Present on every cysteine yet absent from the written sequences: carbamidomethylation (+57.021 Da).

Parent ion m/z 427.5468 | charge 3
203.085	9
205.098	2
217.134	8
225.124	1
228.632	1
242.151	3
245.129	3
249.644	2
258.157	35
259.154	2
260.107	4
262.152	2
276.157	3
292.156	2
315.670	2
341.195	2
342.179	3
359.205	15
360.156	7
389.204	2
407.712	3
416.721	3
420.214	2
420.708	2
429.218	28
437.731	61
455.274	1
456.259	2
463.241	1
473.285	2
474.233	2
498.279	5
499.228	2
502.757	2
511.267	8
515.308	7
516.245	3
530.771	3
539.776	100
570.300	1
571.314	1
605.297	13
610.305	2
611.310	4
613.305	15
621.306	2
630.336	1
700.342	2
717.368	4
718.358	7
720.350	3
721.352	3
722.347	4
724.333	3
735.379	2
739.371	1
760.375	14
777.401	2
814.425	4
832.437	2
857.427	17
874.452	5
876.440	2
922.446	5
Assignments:
| m/z | ion |
|---|---|
| 539.776 | y9^2+ |
| 437.731 | y7^2+ |
| 258.157 | y4^2+ |
| 429.218 | y7-NH3^2+ |
| 857.427 | y7-NH3 |
| 613.305 | y5-NH3 |
| 359.205 | y3 |
| 760.375 | y6-NH3 |
| 605.297 | y10^2+ |
| 203.085 | b2 |
| 217.134 | internal-FP-CO |
| 511.267 | y8^2+ |
| 360.156 | internal-PFD |
| 515.308 | y4 |
| 498.279 | y4-NH3 |
| 874.452 | y7 |
| 260.107 | b3 |
| 245.129 | internal-FP |
| 530.771 | y9-H2O^2+ |
| 342.179 | y3-NH3 |
| 205.098 | internal-GF |
| 389.204 | y6^2+ |
| 502.757 | y8-NH3^2+ |
| 777.401 | y6 |
| 249.644 | y4-NH3^2+ |
| 341.195 | y3-H2O |
| 315.670 | y5^2+ |
| 700.342 | internal-PFDRPS |
| 262.152 | y2 |
| 630.336 | y5 |
Assignment: AMGFPFDRPSR
ID confidence: 99%
Formula: C57H85N17O15S
Explained intensity: 82%
Bond coverage: 9 of 10
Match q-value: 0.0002
Measured neutral mass: 1279.619 Da
Order not fixed by the main ion series: S10-R11

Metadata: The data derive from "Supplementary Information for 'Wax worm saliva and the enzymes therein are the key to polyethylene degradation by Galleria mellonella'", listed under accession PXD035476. Source organism: Galleria mellonella. Conditions of this sample: material: saliva; time: larva; medium: beeswax. Protein cleavage by trypsin. Tandem mass spectra were obtained on Q Exactive HF.